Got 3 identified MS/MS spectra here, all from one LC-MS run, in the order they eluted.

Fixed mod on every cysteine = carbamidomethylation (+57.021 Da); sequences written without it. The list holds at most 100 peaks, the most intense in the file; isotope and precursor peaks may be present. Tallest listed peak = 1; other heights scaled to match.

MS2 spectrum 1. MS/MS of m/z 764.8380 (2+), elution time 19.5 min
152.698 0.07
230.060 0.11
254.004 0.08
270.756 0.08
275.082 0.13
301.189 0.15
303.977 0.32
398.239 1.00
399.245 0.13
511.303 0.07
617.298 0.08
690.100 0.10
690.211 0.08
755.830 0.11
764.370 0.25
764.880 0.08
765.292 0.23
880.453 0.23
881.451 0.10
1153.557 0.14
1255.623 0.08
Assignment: CNTGSEGPEAQPPGK
Confidence: good, 90%
PTMs: only the fixed ones
Formula: C61H97N19O25S
Theoretical neutral mass: 1527.6624 Da
Share of listed intensity explained: 55%
Source protein: Phosphatidylinositol transfer protein membrane associated 1 (PITPNM1, A0AAA9TJJ3)
Interpreted peaks: b2 275.082; y3 301.189; y4 398.239; y4 isotope 399.245; p-18^2 755.830; y9 880.453; y9 isotope 881.451; y12 1153.557

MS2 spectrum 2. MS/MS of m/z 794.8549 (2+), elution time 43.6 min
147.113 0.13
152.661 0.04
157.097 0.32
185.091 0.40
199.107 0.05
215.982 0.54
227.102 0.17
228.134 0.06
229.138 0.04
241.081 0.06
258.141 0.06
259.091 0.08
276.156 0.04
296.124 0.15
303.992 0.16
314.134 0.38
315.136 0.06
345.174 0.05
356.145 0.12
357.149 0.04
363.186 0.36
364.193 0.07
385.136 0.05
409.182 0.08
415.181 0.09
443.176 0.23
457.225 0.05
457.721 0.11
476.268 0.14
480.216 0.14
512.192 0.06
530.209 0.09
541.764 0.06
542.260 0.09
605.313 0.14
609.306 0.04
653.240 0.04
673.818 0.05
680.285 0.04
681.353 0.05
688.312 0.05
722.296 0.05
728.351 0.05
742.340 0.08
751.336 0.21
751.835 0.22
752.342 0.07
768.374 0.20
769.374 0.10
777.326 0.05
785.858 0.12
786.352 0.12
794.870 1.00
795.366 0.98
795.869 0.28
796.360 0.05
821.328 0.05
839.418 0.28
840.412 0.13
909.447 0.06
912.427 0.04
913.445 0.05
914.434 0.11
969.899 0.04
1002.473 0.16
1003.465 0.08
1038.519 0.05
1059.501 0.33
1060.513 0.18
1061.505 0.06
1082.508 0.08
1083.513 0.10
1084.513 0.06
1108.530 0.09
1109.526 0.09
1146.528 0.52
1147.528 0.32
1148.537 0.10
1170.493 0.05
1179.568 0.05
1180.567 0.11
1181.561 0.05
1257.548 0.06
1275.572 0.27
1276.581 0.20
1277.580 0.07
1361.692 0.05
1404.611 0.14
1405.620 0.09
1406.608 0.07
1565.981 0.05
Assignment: SPEESGYAYEISEK
Confidence: firm, 99%
PTMs: none
Formula: C69H101N15O28
Theoretical neutral mass: 1587.6940 Da
Share of listed intensity explained: 53%
Source protein: Microtubule associated protein 1B (MAP1B, A0A3Q1MTY6)
Termini: one end was not made by the enzyme
Interpreted peaks: y1 147.113; a2 157.097; b2 185.091; internal-PE-28 199.107; internal-PE 227.102; internal-EE-18 241.081; y2-18 258.141; internal-EE 259.091; y2 276.156; b3-18 296.124; b3 314.134; b3 isotope 315.136; y3-18 345.174; internal-PEE 356.145; internal-PEE isotope 357.149; y3 363.186; y3 isotope 364.193; a4 415.181; b4 443.176; y4 476.268; b5-18 512.192; b5 530.209; y5 605.313; y13^2 751.336; y13^2 isotope 751.835; y13^2 2nd isotope 752.342; y6 768.374; y6 isotope 769.374; b8 821.328; y7 839.418; y8 1002.473; y9 1059.501; y9 isotope 1060.513; y10 1146.528; y10 isotope 1147.528; y10 2nd isotope 1148.537; y11 1275.572; y11 isotope 1276.581; y11 2nd isotope 1277.580; y12 1404.611; y12 isotope 1405.620

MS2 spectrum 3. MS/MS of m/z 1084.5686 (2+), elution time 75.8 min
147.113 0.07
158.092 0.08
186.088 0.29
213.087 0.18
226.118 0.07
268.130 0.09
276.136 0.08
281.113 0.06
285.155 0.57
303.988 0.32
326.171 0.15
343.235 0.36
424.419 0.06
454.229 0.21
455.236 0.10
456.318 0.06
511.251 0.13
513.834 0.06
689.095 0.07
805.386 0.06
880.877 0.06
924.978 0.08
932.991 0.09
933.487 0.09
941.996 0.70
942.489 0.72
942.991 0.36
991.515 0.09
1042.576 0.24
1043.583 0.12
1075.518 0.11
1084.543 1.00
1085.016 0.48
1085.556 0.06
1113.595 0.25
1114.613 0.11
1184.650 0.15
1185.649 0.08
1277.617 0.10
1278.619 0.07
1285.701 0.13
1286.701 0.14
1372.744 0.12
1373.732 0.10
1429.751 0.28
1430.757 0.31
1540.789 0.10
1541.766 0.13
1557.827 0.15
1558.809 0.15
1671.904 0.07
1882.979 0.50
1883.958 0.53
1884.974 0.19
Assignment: NAVPDIQGSTAAGGTLEELPVK picked at isotope +1
Confidence: firm, 99%
PTMs: none
Formula: C93H155N25O34
Theoretical neutral mass: 2166.1168 Da
Share of listed intensity explained: 61%
Source protein: cAMP-dependent protein kinase inhibitor beta (PKIB, A0A3Q1MZC8)
Interpreted peaks: y1 147.113; a2 158.092; b2 186.088; internal-PD 213.087; b3-17 268.130; b3 285.155; internal-PDI 326.171; y3 343.235; internal-PDIQ 454.229; internal-PDIQ isotope 455.236; y4 456.318; internal-PDIQG 511.251; y19-18^2 932.991; y19-18^2 isotope 933.487; y19^2 941.996; y19^2 isotope 942.489; y19^2 2nd isotope 942.991; y20^2 991.515; y10 1042.576; y10 isotope 1043.583; y12 1184.650; y12 isotope 1185.649; y13 1285.701; y13 isotope 1286.701; y14 1372.744; y15 1429.751; y15 isotope 1430.757; y16-17 1540.789; y16 1557.827; y19 1882.979

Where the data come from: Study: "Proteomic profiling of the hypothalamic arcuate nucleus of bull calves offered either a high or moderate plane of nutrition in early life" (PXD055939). Material from Bos taurus was analysed. Experimental condition: material: hypothalamic arcuate nucleus. The peptides result from digestion with trypsin. The instrument was Q Exactive HF, and the fragmentation method was HCD.